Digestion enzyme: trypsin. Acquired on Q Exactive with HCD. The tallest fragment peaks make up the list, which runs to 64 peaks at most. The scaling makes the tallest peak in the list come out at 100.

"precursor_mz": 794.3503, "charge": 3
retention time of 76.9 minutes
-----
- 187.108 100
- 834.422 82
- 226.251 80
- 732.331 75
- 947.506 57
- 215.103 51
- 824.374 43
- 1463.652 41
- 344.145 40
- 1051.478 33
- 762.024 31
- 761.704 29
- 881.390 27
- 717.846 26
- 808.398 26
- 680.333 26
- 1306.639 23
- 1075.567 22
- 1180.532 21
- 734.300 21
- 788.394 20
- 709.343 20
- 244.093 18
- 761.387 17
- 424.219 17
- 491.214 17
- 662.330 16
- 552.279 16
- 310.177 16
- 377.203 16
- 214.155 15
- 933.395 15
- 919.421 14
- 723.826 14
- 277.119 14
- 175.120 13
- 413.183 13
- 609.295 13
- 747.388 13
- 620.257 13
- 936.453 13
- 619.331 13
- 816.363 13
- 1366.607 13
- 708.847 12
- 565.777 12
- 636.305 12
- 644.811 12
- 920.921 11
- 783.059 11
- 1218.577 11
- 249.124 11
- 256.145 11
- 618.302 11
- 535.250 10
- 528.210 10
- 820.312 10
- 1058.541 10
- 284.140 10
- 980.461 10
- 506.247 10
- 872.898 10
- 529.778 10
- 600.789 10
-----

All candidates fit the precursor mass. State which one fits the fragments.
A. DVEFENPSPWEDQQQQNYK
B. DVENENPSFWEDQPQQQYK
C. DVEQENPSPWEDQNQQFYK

A (DVEFENPSPWEDQQQQNYK).

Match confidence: 0.99
Fragment assignments: 187.108 a2; 732.331 y11++; 215.103 b2; 824.374 y13++; 1463.652 y11; 344.145 b3; 1051.478 y8; 881.390 y14++; 808.398 y6; 680.333 y5; 1180.532 y9; 734.300 b6; 244.093 internal EN; 424.219 y3; 491.214 b4; 552.279 y4; 310.177 y2; 919.421 y7-NH3; 723.826 y11-NH3++; 277.119 internal EF; 413.183 internal PWE; 620.257 b5; 936.453 y7; 1366.607 y10; 249.124 internal EF-CO; 256.145 internal PW-CO; 535.250 y4-NH3; 528.210 internal PWED; 284.140 internal PW